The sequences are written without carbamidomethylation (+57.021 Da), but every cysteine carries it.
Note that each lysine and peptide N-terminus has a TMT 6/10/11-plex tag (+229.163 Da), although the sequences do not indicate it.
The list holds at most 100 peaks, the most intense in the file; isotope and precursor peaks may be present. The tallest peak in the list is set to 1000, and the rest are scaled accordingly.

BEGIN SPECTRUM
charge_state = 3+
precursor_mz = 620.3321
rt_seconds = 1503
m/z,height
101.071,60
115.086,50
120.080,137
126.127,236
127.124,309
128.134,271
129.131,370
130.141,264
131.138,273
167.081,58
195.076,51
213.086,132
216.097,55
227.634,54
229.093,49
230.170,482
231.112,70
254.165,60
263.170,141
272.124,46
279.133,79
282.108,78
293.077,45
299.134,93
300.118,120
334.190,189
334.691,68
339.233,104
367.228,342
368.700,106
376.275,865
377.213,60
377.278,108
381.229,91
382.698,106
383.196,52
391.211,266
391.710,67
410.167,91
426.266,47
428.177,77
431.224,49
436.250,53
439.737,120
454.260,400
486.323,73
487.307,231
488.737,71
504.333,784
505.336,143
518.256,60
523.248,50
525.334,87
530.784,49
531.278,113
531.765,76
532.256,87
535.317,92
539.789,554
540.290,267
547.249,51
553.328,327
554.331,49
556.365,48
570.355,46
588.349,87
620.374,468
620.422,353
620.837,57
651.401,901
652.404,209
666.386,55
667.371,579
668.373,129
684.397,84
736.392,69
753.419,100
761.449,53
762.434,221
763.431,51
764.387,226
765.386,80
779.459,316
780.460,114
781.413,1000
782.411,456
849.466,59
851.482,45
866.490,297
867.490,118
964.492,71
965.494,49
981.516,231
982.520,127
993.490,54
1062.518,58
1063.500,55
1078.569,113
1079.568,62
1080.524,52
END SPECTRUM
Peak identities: y(1) at 376.275; y(2) at 504.333; y(3) at 651.401; y(4) at 779.459; y(5) at 866.490; y(6) at 981.516; y(7) at 1078.569; y(7)++ at 539.789; b(1) at 367.228; b(2) at 454.260; b(2)++ at 227.634; b(3) at 553.328; b(4) at 667.371; b(4)++ at 334.190; b(5) at 781.413; b(5)++ at 391.211; b(6)++ at 439.737; b(7) at 993.490; b(8) at 1080.524; y(2)-H2O at 486.323; y(2)-NH3 at 487.307; y(4)-H2O at 761.449; y(4)-NH3 at 762.434; y(5)-NH3 at 849.466; y(6)-NH3 at 964.492; y(7)-H2O++ at 530.784; y(7)-NH3++ at 531.278; b(2)-H2O at 436.250; b(3)-H2O at 535.317; b(5)-NH3 at 764.387; b(5)-NH3++ at 382.698; b(6)-NH3++ at 431.224; b(7)-NH3++ at 488.737; b(8)-H2O at 1062.518; b(8)-NH3 at 1063.500; b(8)-H2O++ at 531.765; b(8)-NH3++ at 532.256; a(1) at 339.233; a(2) at 426.266; a(3) at 525.334; a(5) at 753.419; a(7) at 965.494; int(PN(deam)) at 213.086; int(SQ) at 216.097; int(NN) at 229.093; int(PN(deam)S-H2O) at 282.108; int(PN(deam)S) at 300.118; int(PN(deam)SQ) at 428.177; imm. Q at 101.071; imm. F at 120.080; tag ion at 230.170; reporter ion at 126.127; reporter ion at 127.124; reporter ion at 128.134; reporter ion at 129.131; reporter ion at 130.141; reporter ion at 131.138; b(4)++ 13C at 334.691; y(1) 13C at 377.278; b(5)-NH3++ 13C at 383.196; b(5)++ 13C at 391.710; y(2) 13C at 505.336; y(7)++ 13C at 540.290; b(3) 13C at 554.331; y(3) 13C at 652.404; b(4) 13C at 668.373; y(4)-NH3 13C at 763.431; b(5)-NH3 13C at 765.386; y(4) 13C at 780.460; b(5) 13C at 782.411; y(5) 13C at 867.490; y(6) 13C at 982.520; y(7) 13C at 1079.568
Candidate: HSVNNPN(deam)SQFQK (confidence 99%)
Mods: deamidation on N7
Mass error: +0.3 ppm
Explained intensity: 85%
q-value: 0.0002
Source protein: Sterol carrier protein 2 (SCP2, A0ABI7ZBT2)
Species: Felis catus
Neutral mass: 1857.974 Da
Order not shown by the fragments: none

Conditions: The material is from Felis catus. Proteins were subjected to digestion with trypsin. Analysis was carried out on Orbitrap Fusion Lumos.